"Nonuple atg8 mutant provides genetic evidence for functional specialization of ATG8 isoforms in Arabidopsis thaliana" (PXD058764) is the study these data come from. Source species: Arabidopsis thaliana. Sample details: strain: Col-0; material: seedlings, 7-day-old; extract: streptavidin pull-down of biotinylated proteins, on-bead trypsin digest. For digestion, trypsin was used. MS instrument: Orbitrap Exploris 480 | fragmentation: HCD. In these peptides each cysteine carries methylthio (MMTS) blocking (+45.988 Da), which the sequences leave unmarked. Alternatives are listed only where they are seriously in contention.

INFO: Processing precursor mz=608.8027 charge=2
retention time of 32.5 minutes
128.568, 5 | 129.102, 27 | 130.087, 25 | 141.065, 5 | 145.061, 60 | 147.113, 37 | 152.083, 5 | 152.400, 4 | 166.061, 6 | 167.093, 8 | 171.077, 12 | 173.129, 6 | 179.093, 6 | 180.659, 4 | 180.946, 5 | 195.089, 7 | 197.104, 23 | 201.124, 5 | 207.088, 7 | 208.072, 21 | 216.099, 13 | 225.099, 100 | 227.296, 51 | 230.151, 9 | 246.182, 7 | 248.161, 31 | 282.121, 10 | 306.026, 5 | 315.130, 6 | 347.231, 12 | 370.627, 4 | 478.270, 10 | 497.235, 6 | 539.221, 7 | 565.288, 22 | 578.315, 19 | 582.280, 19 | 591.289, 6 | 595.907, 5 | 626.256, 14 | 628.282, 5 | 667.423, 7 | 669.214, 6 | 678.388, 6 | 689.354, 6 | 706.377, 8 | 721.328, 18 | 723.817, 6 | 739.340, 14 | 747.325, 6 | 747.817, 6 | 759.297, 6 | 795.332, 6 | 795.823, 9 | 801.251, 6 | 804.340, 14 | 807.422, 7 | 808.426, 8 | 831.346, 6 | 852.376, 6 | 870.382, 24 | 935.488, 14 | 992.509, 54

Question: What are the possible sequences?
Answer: SHGGEASIMVTK - very high, 99%

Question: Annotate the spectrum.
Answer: 225.099 b2 | 992.509 y10 | 147.113 y1 | 248.161 y2 | 129.102 y1-H2O | 130.087 y1-NH3 | 870.382 b9 | 197.104 a2 | 565.288 y11++ | 721.328 b8-H2O | 739.340 b8 | 626.256 b7 | 935.488 y9 | 347.231 y3 | 282.121 b3 | 478.270 y4 | 230.151 y2-H2O | 167.093 internal HG-CO | 539.221 b6 | 195.089 internal HG | 207.088 b2-H2O | 315.130 internal GGEA | 173.129 internal SI-CO | 852.376 b9-H2O | 678.388 y6 | 201.124 internal SI

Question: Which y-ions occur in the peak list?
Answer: y1, y2, y3, y4, y6, y9, y10 and y11.

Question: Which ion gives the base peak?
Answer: You are looking at b2 at m/z 225.099, which corresponds to the first 2 residues (SH), charge 1+.

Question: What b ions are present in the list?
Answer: b2, b3, b6, b7, b8 and b9.